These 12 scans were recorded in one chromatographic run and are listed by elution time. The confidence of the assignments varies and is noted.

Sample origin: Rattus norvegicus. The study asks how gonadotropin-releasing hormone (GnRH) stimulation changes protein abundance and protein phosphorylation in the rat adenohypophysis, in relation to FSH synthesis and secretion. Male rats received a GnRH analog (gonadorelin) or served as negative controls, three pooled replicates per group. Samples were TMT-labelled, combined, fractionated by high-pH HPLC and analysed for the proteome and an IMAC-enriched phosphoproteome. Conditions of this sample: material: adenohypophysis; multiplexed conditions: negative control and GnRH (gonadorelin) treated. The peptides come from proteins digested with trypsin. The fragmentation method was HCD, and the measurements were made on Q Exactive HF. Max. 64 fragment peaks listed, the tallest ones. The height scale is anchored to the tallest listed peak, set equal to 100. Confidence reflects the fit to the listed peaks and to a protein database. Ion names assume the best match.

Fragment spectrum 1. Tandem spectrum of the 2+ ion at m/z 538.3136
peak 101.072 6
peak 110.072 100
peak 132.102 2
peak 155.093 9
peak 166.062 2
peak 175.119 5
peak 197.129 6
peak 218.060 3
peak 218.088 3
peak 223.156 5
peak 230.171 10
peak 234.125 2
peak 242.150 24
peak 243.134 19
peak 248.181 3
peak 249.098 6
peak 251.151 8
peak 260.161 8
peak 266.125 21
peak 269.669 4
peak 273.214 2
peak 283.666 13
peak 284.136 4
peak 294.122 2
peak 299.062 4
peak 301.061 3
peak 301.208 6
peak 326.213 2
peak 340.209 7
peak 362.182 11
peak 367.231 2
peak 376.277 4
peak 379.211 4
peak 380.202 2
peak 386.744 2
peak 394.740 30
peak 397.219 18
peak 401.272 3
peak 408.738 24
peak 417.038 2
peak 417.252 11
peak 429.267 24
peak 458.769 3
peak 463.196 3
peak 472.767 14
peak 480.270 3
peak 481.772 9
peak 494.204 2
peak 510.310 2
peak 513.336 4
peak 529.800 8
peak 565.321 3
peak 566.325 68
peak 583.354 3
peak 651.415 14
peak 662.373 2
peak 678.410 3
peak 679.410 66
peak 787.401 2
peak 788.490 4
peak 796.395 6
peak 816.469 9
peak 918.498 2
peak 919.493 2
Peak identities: 132.102 y1 +L, 260.161 y2 +Q, 397.219 y3 +H, 301.208 b1 +(tmt)-A, 429.267 b2 +Q, 566.325 b3 +H, 679.410 b4 +L, 340.209 b4(2+), 816.469 b5 +H, 408.738 b5(2+), 472.767 b6(2+) +Q, 242.150 y2-18, 243.134 y2-17, 379.211 y3-18, 273.214 a1, 401.272 a2, 651.415 a4, 529.800 prec-17(2+), 223.156 int(HL-28), 251.151 int(HL), 266.125 int(QH), 101.072 immonium Q, 110.072 immonium H, 230.171 tag ion
Best match: (tmt)-AQHLHQL (very strong, 99%)
Cleavages seen: 6 of 6; Cleavage: one end was not made by the enzyme

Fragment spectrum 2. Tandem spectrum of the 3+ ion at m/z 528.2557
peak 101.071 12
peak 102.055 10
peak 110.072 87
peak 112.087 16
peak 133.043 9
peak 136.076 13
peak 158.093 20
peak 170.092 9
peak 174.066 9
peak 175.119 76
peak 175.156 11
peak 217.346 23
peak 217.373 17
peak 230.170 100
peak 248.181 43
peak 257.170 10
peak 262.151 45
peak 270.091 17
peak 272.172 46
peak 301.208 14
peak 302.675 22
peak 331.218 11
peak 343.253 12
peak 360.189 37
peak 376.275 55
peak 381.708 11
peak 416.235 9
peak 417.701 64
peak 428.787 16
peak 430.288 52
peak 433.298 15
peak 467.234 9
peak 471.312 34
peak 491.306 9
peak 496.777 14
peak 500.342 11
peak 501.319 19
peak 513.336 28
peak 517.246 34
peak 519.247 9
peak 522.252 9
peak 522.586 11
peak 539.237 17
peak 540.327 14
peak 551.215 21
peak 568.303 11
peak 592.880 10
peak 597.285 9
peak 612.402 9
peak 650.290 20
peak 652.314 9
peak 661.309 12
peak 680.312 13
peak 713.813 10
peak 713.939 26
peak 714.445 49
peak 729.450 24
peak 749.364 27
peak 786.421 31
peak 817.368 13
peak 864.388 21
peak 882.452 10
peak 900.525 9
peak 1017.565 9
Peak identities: 175.119 y1 +R, 262.151 y2 +S, 551.215 y4 +C(cam)E, 650.290 y5 +V, 749.364 y6 +V, 864.388 y7 +D, 302.675 b2(2+) +(tmt)-RW(diox), 360.189 b3(2+) +D, 417.701 b4(2+) +D, 467.234 b5(2+) +V, 661.309 b8(2+) +VC(cam)E, 158.093 y1-17, 817.368 b4-17, 522.252 prec-18(3+), 522.586 prec-17(3+), 102.055 immonium E, 112.087 immonium R-17, 133.043 immonium C(cam), 230.170 tag ion
Best match: (tmt)-RW(diox)DDVVC(cam)ESR (strong, 85%)
Cleavages seen: 7 of 9

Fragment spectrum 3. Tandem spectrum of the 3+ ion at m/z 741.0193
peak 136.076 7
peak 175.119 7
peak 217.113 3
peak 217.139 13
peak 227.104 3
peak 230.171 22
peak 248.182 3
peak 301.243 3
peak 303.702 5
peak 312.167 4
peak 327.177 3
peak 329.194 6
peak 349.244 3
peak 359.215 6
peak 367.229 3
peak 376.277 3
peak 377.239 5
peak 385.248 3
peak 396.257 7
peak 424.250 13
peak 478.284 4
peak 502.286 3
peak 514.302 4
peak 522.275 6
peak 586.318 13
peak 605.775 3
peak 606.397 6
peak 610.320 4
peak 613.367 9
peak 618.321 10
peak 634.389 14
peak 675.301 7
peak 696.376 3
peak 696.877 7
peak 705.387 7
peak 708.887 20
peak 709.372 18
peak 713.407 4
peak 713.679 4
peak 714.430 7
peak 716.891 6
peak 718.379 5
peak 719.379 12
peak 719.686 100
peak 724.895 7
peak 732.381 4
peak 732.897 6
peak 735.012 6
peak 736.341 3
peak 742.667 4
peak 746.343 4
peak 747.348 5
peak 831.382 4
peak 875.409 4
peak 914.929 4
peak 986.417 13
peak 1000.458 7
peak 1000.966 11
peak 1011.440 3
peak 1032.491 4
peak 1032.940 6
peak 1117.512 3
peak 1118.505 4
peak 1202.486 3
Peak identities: 175.119 y1 +R, 329.194 y3 +PG, 618.321 y9(2+), 359.215 b1 +(tmt)-E, 522.275 b2 +Y, 986.417 b5 +W(diox)MD, 1202.486 b7 +SE, 312.167 y3-17, 586.318 y9-64(2+), 719.686 prec-64(3+), 735.012 prec-18(3+), 136.076 immonium Y, 230.171 tag ion
Best match: (tmt)-EYW(diox)MDSEGEM(ox)K(tmt)PGR (very weak, 30%); alternatively (tmt)-EYWM(diox)DSEGEM(ox)K(tmt)PGR (very weak, 5%)
Positional isomers that this scan does not fully resolve.

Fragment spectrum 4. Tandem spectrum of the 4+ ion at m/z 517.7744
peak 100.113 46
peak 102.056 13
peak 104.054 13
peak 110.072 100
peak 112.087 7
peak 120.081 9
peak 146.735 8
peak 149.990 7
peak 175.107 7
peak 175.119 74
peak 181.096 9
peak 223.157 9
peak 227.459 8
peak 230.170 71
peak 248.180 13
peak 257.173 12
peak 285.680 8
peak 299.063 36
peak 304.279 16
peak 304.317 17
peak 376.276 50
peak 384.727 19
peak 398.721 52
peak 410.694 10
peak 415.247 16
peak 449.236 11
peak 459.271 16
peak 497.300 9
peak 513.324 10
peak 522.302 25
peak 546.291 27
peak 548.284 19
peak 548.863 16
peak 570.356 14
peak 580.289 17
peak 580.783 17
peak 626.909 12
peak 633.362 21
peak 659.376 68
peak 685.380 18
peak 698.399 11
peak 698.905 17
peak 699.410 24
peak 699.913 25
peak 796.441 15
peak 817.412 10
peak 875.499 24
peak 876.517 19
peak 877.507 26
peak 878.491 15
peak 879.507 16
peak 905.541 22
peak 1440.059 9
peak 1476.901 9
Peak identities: 376.276 y1 +K(tmt), 513.324 y2 +H, 257.173 y2(2+), 570.356 y3 +G, 285.680 y3(2+), 685.380 y4 +N(deam), 580.289 y8(2+), 415.247 b2 +(tmt)-GQ, 546.291 b3 +M, 659.376 b4 +L, 796.441 b5 +H, 398.721 b5(2+), 548.284 y8-64(2+), 102.056 immonium E, 104.054 immonium M, 110.072 immonium H, 230.170 tag ion
Best match: (tmt)-GQMLHIPTM(ox)EN(deam)GHK(tmt) (strong, 90%)
Cleavages seen: 9 of 13

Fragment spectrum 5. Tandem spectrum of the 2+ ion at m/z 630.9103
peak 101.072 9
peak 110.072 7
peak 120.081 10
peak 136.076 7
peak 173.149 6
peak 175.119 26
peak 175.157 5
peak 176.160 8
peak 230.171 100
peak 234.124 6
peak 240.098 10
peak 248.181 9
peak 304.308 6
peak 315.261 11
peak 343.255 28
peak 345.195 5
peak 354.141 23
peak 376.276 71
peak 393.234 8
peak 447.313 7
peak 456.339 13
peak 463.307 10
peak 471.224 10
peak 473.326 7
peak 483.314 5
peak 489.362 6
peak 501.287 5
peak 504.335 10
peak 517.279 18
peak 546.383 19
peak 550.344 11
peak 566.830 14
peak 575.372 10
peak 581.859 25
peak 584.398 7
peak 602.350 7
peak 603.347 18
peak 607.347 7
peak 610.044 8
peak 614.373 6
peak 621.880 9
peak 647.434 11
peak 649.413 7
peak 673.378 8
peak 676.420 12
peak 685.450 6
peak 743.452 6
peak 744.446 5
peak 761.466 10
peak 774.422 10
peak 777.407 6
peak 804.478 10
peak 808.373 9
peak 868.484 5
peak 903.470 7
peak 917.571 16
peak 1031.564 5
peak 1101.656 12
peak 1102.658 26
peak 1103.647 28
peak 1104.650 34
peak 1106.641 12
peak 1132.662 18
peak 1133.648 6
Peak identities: 376.276 y1 +K(tmt), 504.335 y2 +Q, 575.372 y3 +A, 676.420 y4 +T, 804.478 y5 +Q, 917.571 y6 +L, 343.255 b1 +(tmt)-L, 456.339 b2 +L, 584.398 b3 +Q, 685.450 b4 +T, 315.261 a1, 101.072 immonium Q, 230.171 tag ion
Best match: (tmt)-LLQTAQK(tmt) isolated at M+1 (very strong, 99%)
Cleavages seen: 6 of 6

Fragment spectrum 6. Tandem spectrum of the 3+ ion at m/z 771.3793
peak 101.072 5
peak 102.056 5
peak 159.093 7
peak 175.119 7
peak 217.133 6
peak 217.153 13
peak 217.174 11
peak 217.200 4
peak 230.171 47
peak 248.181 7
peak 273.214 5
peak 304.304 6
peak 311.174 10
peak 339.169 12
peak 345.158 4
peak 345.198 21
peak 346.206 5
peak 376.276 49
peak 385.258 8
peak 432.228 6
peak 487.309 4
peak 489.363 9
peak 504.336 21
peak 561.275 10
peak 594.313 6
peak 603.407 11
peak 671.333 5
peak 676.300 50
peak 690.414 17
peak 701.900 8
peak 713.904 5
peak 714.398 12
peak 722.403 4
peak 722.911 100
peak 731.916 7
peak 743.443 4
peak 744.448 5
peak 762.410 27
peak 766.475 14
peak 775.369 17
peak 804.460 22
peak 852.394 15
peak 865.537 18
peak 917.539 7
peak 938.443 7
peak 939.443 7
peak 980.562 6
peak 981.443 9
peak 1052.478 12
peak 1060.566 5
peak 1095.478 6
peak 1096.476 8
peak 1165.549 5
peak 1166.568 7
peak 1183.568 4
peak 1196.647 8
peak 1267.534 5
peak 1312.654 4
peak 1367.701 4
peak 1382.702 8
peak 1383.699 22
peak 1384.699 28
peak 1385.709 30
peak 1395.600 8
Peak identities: 376.276 y1 +K(tmt), 504.336 y2 +Q, 690.414 y3 +W, 804.460 y4 +N, 917.539 y5 +I, 594.313 b3 +(tmt)-NSY, 852.394 b5 +EE, 981.443 b6 +E, 1095.478 b7 +N, 1267.534 b9 +N(deam)G, 1395.600 b10 +Q, 487.309 y2-17, 101.072 immonium Q, 102.056 immonium E, 159.093 immonium W, 230.171 tag ion
Best match: (tmt)-NSYEEENN(deam)GQINWQK(tmt) (moderate, 80%); alternatively (tmt)-NSYEEEN(deam)NGQINWQK(tmt) (very weak, 15%)
Positional isomers that this scan does not fully resolve.

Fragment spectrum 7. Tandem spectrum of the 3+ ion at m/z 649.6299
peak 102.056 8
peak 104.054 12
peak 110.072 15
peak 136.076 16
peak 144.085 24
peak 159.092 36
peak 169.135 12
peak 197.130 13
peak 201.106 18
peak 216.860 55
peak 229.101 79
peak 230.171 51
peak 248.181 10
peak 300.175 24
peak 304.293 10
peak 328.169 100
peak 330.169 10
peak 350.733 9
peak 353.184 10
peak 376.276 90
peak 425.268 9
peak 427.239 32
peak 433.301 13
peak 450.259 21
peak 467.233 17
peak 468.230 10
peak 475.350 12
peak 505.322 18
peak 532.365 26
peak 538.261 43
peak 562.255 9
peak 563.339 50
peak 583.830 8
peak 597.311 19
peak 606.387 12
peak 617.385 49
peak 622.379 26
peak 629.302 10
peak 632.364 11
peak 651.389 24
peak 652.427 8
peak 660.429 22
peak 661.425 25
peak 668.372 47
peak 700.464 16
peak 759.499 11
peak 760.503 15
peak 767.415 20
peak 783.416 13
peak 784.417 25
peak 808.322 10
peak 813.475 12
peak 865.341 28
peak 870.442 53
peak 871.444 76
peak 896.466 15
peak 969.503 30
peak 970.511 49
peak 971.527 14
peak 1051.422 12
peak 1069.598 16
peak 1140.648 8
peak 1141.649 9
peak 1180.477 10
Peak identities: 425.268 y3 +HIR, 597.311 y5 +GD, 767.415 y7 +VA, 896.466 y8 +E, 562.255 b3 +(tmt)-C(cam)DG, 808.322 b5 +MN(deam), 865.341 b6 +G, 1051.422 b7 +W, 1180.477 b8 +E, 102.056 immonium E, 104.054 immonium M, 110.072 immonium H, 159.092 immonium W, 230.171 tag ion
Best match: (tmt)-C(cam)DGMN(deam)GWEVAGDHIR (weak, 55%)

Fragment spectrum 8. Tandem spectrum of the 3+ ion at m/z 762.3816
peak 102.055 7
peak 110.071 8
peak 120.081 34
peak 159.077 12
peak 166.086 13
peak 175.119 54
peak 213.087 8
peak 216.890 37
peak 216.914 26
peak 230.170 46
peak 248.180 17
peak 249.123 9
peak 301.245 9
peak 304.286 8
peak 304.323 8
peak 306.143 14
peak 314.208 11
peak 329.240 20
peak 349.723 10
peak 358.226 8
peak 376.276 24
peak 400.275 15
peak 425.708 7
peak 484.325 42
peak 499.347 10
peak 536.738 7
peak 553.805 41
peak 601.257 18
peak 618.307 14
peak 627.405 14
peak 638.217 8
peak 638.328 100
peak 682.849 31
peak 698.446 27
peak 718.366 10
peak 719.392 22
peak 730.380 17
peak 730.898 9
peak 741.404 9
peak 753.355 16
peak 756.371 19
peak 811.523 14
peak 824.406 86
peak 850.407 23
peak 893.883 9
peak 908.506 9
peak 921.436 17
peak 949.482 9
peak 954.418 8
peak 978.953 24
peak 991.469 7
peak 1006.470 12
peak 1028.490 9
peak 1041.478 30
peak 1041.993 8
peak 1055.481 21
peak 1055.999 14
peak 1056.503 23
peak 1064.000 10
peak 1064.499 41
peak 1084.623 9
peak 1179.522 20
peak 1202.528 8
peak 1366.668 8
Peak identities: nothing assigned
Best match: no reliable match

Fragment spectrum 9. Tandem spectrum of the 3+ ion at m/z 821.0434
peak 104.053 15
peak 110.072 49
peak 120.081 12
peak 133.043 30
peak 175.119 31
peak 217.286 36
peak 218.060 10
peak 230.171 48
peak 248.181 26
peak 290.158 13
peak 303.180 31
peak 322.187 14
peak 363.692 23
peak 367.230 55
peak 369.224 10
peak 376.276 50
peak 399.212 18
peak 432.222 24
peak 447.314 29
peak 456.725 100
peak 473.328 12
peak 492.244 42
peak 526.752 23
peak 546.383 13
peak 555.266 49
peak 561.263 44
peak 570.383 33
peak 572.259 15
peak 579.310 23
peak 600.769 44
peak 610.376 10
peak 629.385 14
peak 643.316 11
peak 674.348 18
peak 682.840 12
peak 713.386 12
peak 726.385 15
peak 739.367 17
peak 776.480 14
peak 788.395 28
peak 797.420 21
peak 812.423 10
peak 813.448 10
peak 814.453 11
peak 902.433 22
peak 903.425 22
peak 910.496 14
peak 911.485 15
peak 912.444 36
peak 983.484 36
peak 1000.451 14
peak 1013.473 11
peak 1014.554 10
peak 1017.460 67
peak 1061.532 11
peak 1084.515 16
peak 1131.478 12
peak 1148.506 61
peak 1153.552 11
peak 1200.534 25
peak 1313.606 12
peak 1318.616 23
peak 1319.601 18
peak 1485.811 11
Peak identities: 175.119 y1 +R, 303.180 y2 +Q, 432.222 y3 +E, 561.263 y4 +E, 674.348 y5 +I, 788.395 y6 +N, 903.425 y7 +N(deam), 1017.460 y8 +N, 1148.506 y9 +M, 1318.616 y11 +GL, 367.230 b1 +(tmt)-H, 579.310 b3 +PD, 290.158 b3(2+), 726.385 b4 +F, 363.692 b4(2+), 797.420 b5 +A, 399.212 b5(2+), 912.444 b6 +D, 456.725 b6(2+), 983.484 b7 +A, 492.244 b7(2+), 572.259 b8(2+) +C(cam), 1200.534 b9 +G, 600.769 b9(2+), 1313.606 b10 +L, 1131.478 y9-17, 218.060 int(C(cam)G), 104.053 immonium M, 110.072 immonium H, 120.081 immonium F, 133.043 immonium C(cam), 230.171 tag ion
Best match: (tmt)-HPDFADAC(cam)GLMNN(deam)NIEEQR (weak, 55%); alternatively (tmt)-HPDFADAC(cam)GLMN(deam)NNIEEQR (weak, 40%); alternatively (tmt)-HPDFADAC(cam)GLMNNN(deam)IEEQR (very weak, 5%)
Positional isomers that this scan does not fully resolve.

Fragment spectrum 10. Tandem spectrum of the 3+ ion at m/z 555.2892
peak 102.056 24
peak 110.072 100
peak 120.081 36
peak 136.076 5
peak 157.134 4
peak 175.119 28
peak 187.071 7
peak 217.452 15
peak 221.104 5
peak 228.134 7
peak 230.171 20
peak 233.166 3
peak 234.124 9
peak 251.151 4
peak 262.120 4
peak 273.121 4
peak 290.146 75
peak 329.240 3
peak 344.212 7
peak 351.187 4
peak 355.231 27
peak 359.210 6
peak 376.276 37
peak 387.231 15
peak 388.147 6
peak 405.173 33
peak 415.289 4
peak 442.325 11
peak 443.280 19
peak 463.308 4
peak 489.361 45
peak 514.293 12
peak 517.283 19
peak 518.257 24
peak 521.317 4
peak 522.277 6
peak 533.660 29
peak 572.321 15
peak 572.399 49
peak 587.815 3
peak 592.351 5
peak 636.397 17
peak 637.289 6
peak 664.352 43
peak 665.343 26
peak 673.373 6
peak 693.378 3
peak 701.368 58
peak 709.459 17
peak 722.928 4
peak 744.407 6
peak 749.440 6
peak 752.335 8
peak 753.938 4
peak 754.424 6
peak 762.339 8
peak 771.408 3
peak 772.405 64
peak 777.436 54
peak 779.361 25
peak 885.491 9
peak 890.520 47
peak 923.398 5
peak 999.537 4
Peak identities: 175.119 y1 +R, 290.146 y2 +D, 405.173 y3 +N(deam), 518.257 y4 +I, 779.361 y6 +NF, 344.212 b1 +(tmt)-N, 443.280 b2 +V, 572.321 b3 +E, 701.368 b4 +E, 772.405 b5 +A, 885.491 b6 +I, 999.537 b7 +N, 273.121 y2-17, 388.147 y3-17, 762.339 y6-17, 415.289 a2, 673.373 a4, 744.407 a5, 102.056 immonium E, 120.081 immonium F, 230.171 tag ion
Best match: (tmt)-NVEEAINFIN(deam)DR (very strong, 99%)
Cleavages seen: 11 of 11

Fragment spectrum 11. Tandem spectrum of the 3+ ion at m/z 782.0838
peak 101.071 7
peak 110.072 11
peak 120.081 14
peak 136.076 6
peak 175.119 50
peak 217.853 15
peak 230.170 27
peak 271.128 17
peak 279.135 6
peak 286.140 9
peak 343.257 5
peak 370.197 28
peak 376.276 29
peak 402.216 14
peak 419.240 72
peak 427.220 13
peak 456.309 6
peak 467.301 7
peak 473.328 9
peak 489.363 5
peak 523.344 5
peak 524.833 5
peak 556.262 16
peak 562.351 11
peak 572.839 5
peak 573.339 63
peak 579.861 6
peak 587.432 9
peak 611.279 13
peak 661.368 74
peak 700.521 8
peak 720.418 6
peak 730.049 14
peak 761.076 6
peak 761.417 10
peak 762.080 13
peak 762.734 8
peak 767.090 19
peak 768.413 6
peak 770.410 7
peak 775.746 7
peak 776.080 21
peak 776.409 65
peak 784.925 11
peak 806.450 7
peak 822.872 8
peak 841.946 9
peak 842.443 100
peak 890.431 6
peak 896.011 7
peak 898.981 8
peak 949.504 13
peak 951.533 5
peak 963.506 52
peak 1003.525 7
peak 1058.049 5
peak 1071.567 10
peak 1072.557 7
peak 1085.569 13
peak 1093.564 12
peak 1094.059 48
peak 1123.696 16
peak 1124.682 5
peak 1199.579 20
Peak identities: 175.119 y1 +R, 419.240 y3 +PF, 661.368 y5 +LE, 1199.579 y9, 822.872 y13(2+), 587.432 b1 +(tmt)-K(tmt), 700.521 b2 +I, 456.309 b4(2+) +PN, 573.339 b6(2+) +PD(na), 784.925 b9(2+) +FFE, 842.443 b10(2+) +D, 898.981 b11(2+) +L, 963.506 b12(2+) +E, 1085.569 b14(2+) +PF, 402.216 y3-17, 1003.525 b13-17(2+), 776.080 prec-18(3+), 120.081 immonium F, 230.170 tag ion
Best match: (tmt)-K(tmt)IPNPDFFEDLEPFR with a sodium ion in place of a proton (+21.982 Da) (unlocalised) (strong, 90%)

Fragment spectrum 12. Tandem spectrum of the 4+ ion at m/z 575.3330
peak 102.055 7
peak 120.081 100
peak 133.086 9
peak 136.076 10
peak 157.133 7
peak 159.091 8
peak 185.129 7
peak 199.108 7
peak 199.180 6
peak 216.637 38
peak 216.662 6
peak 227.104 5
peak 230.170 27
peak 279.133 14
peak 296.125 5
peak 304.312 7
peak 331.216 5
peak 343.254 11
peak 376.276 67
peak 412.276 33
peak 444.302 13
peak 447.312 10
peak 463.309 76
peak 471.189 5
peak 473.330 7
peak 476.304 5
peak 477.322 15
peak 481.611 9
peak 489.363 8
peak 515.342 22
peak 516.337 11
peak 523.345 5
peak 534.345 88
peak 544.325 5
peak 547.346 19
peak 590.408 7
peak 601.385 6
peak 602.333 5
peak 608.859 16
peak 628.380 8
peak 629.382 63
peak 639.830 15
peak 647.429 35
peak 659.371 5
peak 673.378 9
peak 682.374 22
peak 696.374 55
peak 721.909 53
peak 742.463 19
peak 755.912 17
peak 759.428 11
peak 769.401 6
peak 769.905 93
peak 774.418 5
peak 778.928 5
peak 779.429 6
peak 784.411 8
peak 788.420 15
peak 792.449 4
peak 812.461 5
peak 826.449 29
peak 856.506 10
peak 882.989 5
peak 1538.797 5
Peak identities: 376.276 y1 +K(tmt), 463.309 y2 +S, 534.345 y3 +A, 647.429 y4 +I, 673.378 y10(2+), 721.909 y11(2+) +P, 778.928 y12(2+) +N, 331.216 b1 +(tmt)-T, 444.302 b2 +L, 515.342 b3 +A, 629.382 b4 +N, 742.463 b5 +L, 856.506 b6 +N, 1538.797 b12, 516.337 y3-18, 601.385 a4, 157.133 int(LA-28), 185.129 int(LA), 120.081 immonium F, 230.170 tag ion, 779.429 y12(2+)+i
Best match: (tmt)-TLANLNPESSLFIIASK(tmt) with a sodium ion in place of a proton (+21.982 Da) (unlocalised) (strong, 90%)